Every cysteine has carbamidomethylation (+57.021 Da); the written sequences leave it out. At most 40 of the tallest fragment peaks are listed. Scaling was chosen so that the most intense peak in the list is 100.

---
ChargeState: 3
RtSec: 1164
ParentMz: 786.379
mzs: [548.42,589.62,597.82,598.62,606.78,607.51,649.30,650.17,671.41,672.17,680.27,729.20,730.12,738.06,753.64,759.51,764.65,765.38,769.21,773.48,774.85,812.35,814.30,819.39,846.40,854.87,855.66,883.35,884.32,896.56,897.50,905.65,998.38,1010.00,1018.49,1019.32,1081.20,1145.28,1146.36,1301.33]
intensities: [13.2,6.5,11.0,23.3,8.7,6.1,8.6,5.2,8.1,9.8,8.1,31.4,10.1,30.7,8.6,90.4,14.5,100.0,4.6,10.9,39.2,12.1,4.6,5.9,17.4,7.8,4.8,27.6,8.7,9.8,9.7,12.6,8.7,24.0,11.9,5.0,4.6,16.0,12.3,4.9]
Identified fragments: 597.82 [b10-H2O^2+] | 606.78 [b10^2+] | 649.30 [y5] | 671.41 [b11-H2O^2+] | 680.27 [b11^2+] | 738.06 [b12^2+] | 773.48 [b13^2+] | 812.35 [y6] | 814.30 [b6] | 846.40 [b14-NH3^2+ or b14-H2O^2+] | 854.87 [b14^2+] | 883.35 [y7] | 884.32 [y7 isotope] | 896.56 [b15-H2O^2+] | 905.65 [b15^2+] | 998.38 [y8] | 1018.49 [b17^2+]
Leading candidate: QYRKTHNQGVFDAYTPEM(+15.99)R - 99%
Mods: oxidation on M18 | Matched intensity: 32% | Cleavages seen: 8 of 18 | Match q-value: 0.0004 | Source protein: Formate acetyltransferase (C8U37_10827, A0A2T5IKY9) | Location: 132-150 | Species: Trichococcus patagoniensis | Neutral mass: 2356.115 Da | Order taken from the database: Q1-H6, N7-V10, P16-E17, M18-R19

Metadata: The sample was prepared from Trichococcus patagoniensis. Experimental condition: strain: DSM 18806T; material: cells; treatment: growth at 0 °C; extract: French press lysate, in-gel tryptic digest; fraction: gel slice b. enzyme=trypsin. The mass spectrometer used was LTQ Orbitrap, with CID as the fragmentation method. Low-resolution MS/MS; allow 0.5 m/z on fragment masses.